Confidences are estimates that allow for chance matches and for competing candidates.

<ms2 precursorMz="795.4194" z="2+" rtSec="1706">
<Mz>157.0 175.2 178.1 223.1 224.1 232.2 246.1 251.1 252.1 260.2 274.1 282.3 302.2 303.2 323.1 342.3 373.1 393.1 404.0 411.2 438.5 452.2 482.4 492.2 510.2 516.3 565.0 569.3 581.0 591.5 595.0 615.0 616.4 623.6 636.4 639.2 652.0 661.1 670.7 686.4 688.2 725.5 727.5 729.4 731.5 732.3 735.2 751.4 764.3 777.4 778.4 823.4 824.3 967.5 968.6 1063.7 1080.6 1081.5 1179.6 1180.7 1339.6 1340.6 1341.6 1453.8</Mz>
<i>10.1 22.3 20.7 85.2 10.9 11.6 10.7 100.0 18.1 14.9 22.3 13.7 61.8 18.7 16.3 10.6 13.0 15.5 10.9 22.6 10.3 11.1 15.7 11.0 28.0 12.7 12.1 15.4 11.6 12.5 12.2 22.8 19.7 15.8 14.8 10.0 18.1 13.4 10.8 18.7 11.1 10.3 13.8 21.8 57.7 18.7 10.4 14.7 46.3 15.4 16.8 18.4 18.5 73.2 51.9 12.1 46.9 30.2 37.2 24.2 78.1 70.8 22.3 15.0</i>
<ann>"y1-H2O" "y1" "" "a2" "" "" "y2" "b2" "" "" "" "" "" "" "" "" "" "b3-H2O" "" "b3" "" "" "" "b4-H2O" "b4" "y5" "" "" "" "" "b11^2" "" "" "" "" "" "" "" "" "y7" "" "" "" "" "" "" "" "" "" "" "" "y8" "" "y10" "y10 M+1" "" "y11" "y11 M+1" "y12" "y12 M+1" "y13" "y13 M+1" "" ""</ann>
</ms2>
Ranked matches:
  HLC(+57.02)VIGSHAVNGVAR: almost certain
Modifications: carbamidomethylation on C3; Molecular formula: C67H112N24O19S; Precursor mass error: -0.9 ppm; Explained intensity: 51%; Backbone bonds with an ion: 10 of 14; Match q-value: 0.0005; From protein: Glycogen phosphorylase, brain form (PYGB, P11216); Taxon: Homo sapiens; Peptide ends: one end was not made by the enzyme

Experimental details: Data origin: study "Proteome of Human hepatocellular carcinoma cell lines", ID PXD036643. Material from Homo sapiens was analysed. Recorded for this sample: run type: fraction series; strain: HCCLM3; material: cultured cells; health: hepatocellular carcinoma; medium: DMEM with 10% fetal bovine serum; extract: whole-cell lysate tryptic peptides, high-pH reversed-phase fractionated; fraction: 6. Proteins were cut into peptides with trypsin. Spectra were recorded on Q Exactive HF using HCD fragmentation. Fragment masses are of low resolution, good to about 0.5 m/z.